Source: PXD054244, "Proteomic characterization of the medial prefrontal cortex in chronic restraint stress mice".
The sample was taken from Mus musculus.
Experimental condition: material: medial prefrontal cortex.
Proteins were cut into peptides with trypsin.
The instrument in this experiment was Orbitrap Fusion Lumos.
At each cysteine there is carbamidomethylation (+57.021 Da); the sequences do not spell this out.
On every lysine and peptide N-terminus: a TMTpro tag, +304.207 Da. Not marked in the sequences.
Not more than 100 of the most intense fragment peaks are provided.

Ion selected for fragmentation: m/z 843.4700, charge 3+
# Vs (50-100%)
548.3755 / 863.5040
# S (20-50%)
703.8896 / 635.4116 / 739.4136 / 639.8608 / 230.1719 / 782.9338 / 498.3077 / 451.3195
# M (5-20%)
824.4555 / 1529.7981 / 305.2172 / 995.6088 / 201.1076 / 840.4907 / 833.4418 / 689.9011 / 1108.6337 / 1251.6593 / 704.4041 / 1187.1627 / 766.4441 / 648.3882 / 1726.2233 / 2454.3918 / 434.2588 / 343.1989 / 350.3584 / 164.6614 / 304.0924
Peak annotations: 305.2172: whole tag; 434.2588: b1; 451.3195: y1; 498.3077: b3^2; 548.3755: y2; 635.4116: y3; 639.8608: b6^2; 703.8896: b7^2; 739.4136: b8^2; 766.4441: y4; 782.9338: b9^2; 824.4555: b10-H2O^2; 833.4418: b10^2; 863.5040: y5; 995.6088: b3
Best hit: EKEPGEQASTPMSPK 0.99
Mods: only the fixed ones
Chemical formula: C91[13C]21H185N21[15N]6O35S
Explained intensity: 71%
Protein match: Huntingtin (Htt, P42859)
Protein's organism: Mus musculus
Observed mass: 2527.388 Da
Residues the ladder does not order: K2-E3, P4-E6